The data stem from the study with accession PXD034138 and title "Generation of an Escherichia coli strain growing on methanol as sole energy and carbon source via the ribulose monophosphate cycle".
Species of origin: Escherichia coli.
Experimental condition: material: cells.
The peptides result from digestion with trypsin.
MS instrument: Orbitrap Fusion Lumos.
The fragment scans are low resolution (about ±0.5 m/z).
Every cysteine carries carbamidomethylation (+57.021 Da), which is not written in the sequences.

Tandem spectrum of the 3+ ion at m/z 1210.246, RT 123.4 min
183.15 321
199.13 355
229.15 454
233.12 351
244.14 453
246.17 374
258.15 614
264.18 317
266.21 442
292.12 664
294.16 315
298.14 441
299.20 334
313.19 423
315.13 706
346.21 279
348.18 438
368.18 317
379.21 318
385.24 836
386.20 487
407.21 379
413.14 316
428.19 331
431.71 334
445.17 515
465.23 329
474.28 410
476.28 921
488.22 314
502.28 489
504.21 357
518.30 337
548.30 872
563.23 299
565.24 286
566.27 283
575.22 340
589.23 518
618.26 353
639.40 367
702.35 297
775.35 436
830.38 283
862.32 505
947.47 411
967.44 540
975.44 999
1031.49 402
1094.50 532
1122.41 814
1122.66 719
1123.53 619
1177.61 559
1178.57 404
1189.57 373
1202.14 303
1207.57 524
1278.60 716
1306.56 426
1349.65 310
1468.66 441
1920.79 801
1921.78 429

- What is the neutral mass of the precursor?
  Result 3627.716 Da; calc: (m/z − 1.00728) × 3.

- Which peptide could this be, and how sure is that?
  NNRYPGCLFIAACTFYPDPGHPIHQLADQQK (99%)

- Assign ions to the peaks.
  y4	518.30
y5	589.23
y7	830.38
y8	967.44
y10	1177.61
y13	1468.66
y20^3	775.35
b2	229.15
b4	548.30
b7	862.32
b7^2	431.71
b8	975.44
b8^2	488.22
b9	1122.41
b10^2	618.26
b11	1306.56
b3 or y3-H2O	385.24
y6 or b6	702.35
y10+i	1178.57

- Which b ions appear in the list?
  b2, b4, b7, b8, b9, b10 and b11.

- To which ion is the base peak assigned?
  That peak, m/z 975.44, is b8: the first 8 residues (NNRYPGCL), charge 1+.

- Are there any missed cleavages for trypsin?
  After R3; 1 in total.

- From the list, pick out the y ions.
  y4, y5, y7, y8, y10, y13 and y20.